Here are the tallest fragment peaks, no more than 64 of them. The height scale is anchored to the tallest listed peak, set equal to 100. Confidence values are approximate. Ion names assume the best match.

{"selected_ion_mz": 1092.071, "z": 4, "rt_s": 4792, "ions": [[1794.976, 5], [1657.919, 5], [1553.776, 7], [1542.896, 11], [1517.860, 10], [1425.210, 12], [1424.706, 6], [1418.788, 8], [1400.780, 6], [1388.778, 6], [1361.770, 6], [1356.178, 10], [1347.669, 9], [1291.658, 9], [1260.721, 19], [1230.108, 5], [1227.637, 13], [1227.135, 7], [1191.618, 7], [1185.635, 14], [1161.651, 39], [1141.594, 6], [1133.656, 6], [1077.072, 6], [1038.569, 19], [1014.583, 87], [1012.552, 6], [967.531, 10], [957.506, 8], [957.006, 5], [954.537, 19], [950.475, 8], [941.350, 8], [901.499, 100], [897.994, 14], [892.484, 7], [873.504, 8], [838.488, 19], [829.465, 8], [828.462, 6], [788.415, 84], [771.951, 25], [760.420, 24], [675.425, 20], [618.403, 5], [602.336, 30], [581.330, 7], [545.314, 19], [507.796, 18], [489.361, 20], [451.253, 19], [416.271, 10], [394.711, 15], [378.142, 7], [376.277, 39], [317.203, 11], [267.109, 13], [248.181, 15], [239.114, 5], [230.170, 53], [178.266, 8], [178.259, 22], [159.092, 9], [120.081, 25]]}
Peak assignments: 120.081 [F immonium], 159.092 [W immonium], 230.170 [intact tag], 239.114 [HE-CO internal], 267.109 [HE internal], 317.203 [b1], 376.277 [y1], 416.271 [b2], 489.361 [y2], 545.314 [b3], 602.336 [b4], 618.403 [y3], 675.425 [y4], 760.420 [a5], 771.951 [y9 2+], 788.415 [b5], 829.465 [y10 2+], 838.488 [y5], 873.504 [a6], 892.484 [b14 2+], 897.994 [y11 2+], 901.499 [b6], 954.537 [y12 2+], 957.006 [b15 2+], 957.506 [b15 2+ iso1], 967.531 [y6], 1014.583 [b7], 1038.569 [y7], 1133.656 [a8], 1161.651 [b8], 1185.635 [y8], 1191.618 [y16 2+], 1227.135 [y17 2+], 1227.637 [y17 2+ iso1], 1260.721 [b9], 1291.658 [y18 2+], 1347.669 [y19-NH3 2+], 1356.178 [y19 2+], 1361.770 [b10], 1400.780 [b11-H2O], 1418.788 [b11], 1424.706 [y20 2+], 1425.210 [y20 2+ iso1], 1517.860 [b12], 1542.896 [y9], 1657.919 [y10], 1794.976 [y11]
Sequence: [TMT6plex]-SVEGWILFVTGVHEEATEEDIHDK[TMT6plex]FAEYGEIK[TMT6plex], 99%
Modifications: a TMT 6/10/11-plex tag on the N-terminus, a TMT 6/10/11-plex tag on K24 and a TMT 6/10/11-plex tag on K32
Elemental formula: C191[13C]12H305N42[15N]3O61
Backbone bonds with an ion: 28 of 31
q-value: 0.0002
Order not fixed by the main ion series: T17-D20

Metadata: Species sampled: Cricetulus griseus. Conditions of this sample: tmt channels: CHO-K1-IgG cells, CHL-YN-IgG cells, lung tissue (triplicates); fraction: 12. The enzyme used for digestion was trypsin. The peptide ions were fragmented by HCD; the mass spectrometer was Orbitrap Fusion Lumos.